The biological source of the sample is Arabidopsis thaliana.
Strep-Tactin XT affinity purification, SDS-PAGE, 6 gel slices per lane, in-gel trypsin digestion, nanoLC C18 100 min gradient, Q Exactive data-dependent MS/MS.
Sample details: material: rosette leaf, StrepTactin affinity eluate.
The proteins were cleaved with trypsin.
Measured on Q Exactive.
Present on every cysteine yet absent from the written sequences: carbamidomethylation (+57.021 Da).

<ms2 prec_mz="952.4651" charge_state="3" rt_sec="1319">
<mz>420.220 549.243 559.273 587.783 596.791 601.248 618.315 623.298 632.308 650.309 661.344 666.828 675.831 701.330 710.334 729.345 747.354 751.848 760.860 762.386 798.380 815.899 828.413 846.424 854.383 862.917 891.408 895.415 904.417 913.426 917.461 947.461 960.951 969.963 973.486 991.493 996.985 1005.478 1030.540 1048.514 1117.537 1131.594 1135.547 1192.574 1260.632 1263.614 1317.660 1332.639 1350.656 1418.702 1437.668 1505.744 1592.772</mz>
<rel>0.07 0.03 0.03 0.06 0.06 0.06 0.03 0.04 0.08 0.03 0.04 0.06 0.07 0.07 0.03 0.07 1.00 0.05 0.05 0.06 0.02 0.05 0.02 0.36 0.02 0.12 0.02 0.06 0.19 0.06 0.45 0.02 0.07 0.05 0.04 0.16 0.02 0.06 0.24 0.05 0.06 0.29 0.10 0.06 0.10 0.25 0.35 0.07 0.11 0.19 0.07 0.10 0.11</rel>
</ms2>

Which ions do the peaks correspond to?
549.243 is y5+ | 559.273 is b11-H2O++ | 587.783 is b12-H2O++ | 596.791 is b12++ | 601.248 is int PTEASD | 623.298 is b13-H2O++ | 632.308 is b13++ | 650.309 is y6+ | 661.344 is b6+ | 666.828 is b14-H2O++ | 675.831 is b14++ | 701.330 is y14-NH3++ | 710.334 is b15-H2O++ | 729.345 is y7-H2O+ | 747.354 is y7+ | 760.860 is b16-H2O++ | 762.386 is b7+ | 798.380 is b17++ | 828.413 is y8-H2O+ | 846.424 is y8+ | 854.383 is b18-NH3++ | 895.415 is y19-H2O++ | 904.417 is y19++ | 913.426 is b19++ | 917.461 is y9+ | 960.951 is b20-H2O++ | 969.963 is b20++ | 973.486 is b9-H2O+ | 991.493 is b9+ | 996.985 is y21++ | 1005.478 is b21++ | 1030.540 is y10+ | 1048.514 is b10+ | 1117.537 is b11-H2O+ | 1131.594 is y11+ | 1135.547 is b11+ | 1192.574 is b12+ | 1260.632 is y12+ | 1263.614 is b13+ | 1317.660 is y13+ | 1332.639 is b14-H2O+ | 1350.656 is b14+ | 1418.702 is y14+ | 1437.668 is b15+ | 1505.744 is y15+ | 1592.772 is y16+

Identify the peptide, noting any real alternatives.
PVVNHNTTQGSGASSTGETLAVPTEASDK - 99%

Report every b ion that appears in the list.
b6, b7, b9, b10, b11, b12, b13, b14, b15, b17, b19, b20 and b21.

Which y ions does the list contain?
y5, y6, y7, y8, y9, y10, y11, y12, y13, y14, y15, y16, y19 and y21.

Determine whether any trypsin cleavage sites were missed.
Missed sites: 0.

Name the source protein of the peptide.
Flocculation protein (DUF1296) (At3g07660, Q0WUY5), residues 312 to 340; number of other genes with the same peptide: 2.